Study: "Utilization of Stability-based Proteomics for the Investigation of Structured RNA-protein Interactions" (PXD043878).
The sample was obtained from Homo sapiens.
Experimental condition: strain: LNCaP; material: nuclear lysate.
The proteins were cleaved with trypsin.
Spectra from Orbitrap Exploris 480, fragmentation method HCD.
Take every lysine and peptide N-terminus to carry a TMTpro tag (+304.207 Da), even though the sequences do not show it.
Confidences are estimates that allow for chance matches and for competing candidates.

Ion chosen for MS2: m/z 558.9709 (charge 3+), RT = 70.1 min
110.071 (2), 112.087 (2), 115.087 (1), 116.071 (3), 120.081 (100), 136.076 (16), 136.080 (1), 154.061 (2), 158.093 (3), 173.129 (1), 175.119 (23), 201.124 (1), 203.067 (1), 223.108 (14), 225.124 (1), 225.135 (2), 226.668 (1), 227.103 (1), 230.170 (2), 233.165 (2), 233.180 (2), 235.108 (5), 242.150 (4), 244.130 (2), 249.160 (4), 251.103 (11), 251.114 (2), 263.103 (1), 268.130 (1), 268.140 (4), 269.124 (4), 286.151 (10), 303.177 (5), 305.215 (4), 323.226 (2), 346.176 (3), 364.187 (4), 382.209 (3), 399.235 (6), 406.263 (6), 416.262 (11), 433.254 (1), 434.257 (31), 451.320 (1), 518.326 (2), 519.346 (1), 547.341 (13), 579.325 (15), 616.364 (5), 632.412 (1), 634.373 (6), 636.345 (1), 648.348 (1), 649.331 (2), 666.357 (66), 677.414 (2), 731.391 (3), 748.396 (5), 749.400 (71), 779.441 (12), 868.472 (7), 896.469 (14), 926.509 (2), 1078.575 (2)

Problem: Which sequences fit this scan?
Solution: ELSDFISYLQR (99%)

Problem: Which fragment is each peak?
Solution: imm. R-NH3 at 112.087, imm. F at 120.081, imm. Y at 136.076, y1-NH3 at 158.093, int LS-CO at 173.129, y1 at 175.119, int LS at 201.124, int SD at 203.067, int SY-CO at 223.108, int DF-CO at 235.108, int LQ at 242.150, int SY at 251.103, int DF at 263.103, y2-NH3 at 286.151, y2 at 303.177, intact tag at 305.215, int ISY-H2O at 346.176, int ISY at 364.187, y3-NH3 at 399.235, a1 at 406.263, y3 at 416.262, b1 at 434.257, a2 at 519.346, b2 at 547.341, y4 at 579.325, b3-H2O at 616.364, b3 at 634.373, y5-H2O at 648.348, y5-NH3 at 649.331, y5 at 666.357, b4-H2O at 731.391, b4 at 749.400, y6 at 779.441, a5 at 868.472, b5 at 896.469, y7 at 926.509, b7-H2O at 1078.575

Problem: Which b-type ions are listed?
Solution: b1, b2, b3, b4 and b5.